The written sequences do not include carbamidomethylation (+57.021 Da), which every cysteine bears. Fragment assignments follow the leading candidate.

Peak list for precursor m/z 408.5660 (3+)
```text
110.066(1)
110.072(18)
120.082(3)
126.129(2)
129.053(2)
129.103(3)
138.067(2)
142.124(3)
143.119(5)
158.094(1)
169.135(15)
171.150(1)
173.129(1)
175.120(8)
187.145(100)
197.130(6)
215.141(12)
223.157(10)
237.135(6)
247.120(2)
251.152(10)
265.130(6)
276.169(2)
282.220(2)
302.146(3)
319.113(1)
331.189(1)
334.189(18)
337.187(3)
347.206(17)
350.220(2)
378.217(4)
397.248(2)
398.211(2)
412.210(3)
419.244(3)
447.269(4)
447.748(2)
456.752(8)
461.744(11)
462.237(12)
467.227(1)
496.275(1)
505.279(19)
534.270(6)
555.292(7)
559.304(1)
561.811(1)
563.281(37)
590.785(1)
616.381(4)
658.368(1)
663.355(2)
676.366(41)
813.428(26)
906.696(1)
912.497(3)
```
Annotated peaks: y1 (175.120) | y2 (276.169) | y3 (347.206) | y4 (462.237) | y5 (563.281) | y6 (676.366) | y7 (813.428) | y8 (912.497) | y8++ (456.752) | y9++ (505.279) | y9+++ (337.187) | b2 (215.141) | y1-NH3 (158.094) | y7-H2O++ (398.211) | y8-H2O++ (447.748) | y9-H2O++ (496.275) | b2-H2O (197.130) | a2 (187.145) | internal HI-CO (223.157) | internal VH (237.135) | internal HI (251.152) | internal PVH (334.189) | internal VHI (350.220) | internal HITD (467.227) | internal PVHITD (663.355) | imm H (110.072)
Peptide call: TLPVHITDATR
Confidence in the match: almost certain, 99%
PTMs: none
Formula: C53H90N16O17
Monoisotopic mass: 1222.6670 Da
Matched intensity: 78%
Bond coverage: 9 of 10
Source protein: Protein FAM161B (FAM161B, Q96MY7)
Residues: 450-460
Species: Homo sapiens

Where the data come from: The biological material was derived from Homo sapiens. Ion dissociation was performed by HCD.